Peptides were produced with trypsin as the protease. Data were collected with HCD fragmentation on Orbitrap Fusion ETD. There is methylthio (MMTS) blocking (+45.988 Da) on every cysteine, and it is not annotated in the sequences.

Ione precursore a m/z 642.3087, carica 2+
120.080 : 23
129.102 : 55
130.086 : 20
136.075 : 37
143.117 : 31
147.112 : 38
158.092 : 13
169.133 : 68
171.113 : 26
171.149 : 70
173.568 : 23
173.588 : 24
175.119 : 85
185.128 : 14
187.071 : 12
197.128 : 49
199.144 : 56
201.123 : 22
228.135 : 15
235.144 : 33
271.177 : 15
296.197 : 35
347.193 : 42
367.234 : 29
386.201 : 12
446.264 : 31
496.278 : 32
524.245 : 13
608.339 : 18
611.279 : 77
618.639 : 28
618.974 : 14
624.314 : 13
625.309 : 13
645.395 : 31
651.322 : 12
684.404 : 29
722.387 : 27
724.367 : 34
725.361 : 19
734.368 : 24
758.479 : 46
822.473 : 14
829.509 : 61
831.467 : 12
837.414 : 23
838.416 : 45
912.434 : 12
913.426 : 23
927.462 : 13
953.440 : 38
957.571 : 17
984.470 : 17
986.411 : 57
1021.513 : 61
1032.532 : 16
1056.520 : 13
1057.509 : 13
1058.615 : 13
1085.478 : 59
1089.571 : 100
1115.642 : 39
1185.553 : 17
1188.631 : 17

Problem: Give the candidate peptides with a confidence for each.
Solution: VVVCDNGTGFVK 99%

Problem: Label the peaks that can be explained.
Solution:
m/z 171.149: a2
m/z 1085.478: y10
m/z 986.411: y9
m/z 199.144: b2
m/z 129.102: y1-H2O
m/z 147.112: y1
m/z 722.387: y7
m/z 837.414: y8
m/z 120.080: F immonium
m/z 130.086: y1-NH3
m/z 608.339: y6